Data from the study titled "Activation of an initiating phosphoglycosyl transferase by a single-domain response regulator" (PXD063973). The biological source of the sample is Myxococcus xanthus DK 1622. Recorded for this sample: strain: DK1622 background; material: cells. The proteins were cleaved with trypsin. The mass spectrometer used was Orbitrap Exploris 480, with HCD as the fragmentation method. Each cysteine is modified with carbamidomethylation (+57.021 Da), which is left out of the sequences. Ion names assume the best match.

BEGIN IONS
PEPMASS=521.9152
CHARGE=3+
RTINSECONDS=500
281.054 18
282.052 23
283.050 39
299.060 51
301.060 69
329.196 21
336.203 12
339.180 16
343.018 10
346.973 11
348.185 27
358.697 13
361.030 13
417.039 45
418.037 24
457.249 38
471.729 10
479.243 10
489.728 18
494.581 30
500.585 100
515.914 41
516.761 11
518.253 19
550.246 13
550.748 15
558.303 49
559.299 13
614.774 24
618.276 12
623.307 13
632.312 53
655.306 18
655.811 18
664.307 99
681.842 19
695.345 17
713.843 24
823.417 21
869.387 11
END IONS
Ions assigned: {"329.196": "y3", "457.249": "y5", "558.303": "y6", "695.345": "y7", "348.185": "y7 2+", "823.417": "y9", "550.246": "y11 2+", "614.774": "y12 2+", "664.307": "y13 2+", "713.843": "y14 2+", "336.203": "b3", "869.387": "b8", "618.276": "b12 2+", "339.180": "y7-H2O 2+", "518.253": "y11-CH4SO 2+", "632.312": "y13-CH4SO 2+", "655.306": "y13-H2O 2+", "681.842": "y14-CH4SO 2+", "500.585": "prec-CH4SO 3+", "515.914": "prec-H2O 3+", "550.748": "y11 2+ iso1", "655.811": "y13-H2O 2+ iso1"}
Best hit: HVVEM(ox)EGAHTGAPGR (prob. 99%)
PTMs: oxidation on M5 | Formula: C64H102N22O22S | Monoisotopic mass: 1562.7260 Da | Share of listed intensity explained: 61% | Organism: Myxococcus xanthus